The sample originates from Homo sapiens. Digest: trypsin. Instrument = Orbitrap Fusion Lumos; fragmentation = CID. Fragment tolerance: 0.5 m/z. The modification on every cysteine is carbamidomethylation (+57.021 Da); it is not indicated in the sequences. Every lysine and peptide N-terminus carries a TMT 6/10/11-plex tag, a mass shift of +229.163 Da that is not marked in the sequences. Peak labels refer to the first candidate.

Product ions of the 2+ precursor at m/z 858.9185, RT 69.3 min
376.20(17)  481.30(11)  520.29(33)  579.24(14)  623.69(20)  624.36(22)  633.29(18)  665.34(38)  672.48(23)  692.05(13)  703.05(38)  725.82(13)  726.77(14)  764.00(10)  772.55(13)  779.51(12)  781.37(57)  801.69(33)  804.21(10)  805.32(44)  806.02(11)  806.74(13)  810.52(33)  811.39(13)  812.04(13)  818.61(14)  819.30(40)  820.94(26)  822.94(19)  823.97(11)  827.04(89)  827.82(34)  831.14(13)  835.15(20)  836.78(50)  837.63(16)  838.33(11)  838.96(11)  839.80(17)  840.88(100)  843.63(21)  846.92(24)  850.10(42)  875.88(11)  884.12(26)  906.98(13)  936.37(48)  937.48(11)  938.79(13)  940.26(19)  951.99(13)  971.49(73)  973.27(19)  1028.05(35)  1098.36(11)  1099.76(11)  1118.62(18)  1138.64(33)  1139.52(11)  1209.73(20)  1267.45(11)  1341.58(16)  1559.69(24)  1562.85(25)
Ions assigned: [(376.20, "y1+ +K"), (805.32, "y4+ +NWE"), (936.37, "y5+ +M"), (1138.64, "y7+ +SD"), (1267.45, "y8+ +E"), (579.24, "b3+ +GYE"), (781.37, "b5+ +SD"), (1341.58, "b9+"), (850.10, "precursor-H2O++"), (937.48, "y5+ 13C"), (1139.52, "y7+ 13C")]
Match: GYESDMNWEK (90%)
Modified residues: only the fixed ones
Molecular formula: C70[13C]8H115N15[15N]2O24S
Monoisotopic mass: 1715.8231 Da
Mass error: -0.4 ppm
Explained intensity: 20%
Source protein: Aldehyde oxidase (AOX1, Q06278)
Residues: 1144-1153
Species: Homo sapiens
Order not shown by the fragments: G1-Y2, S4-D5, N7-E9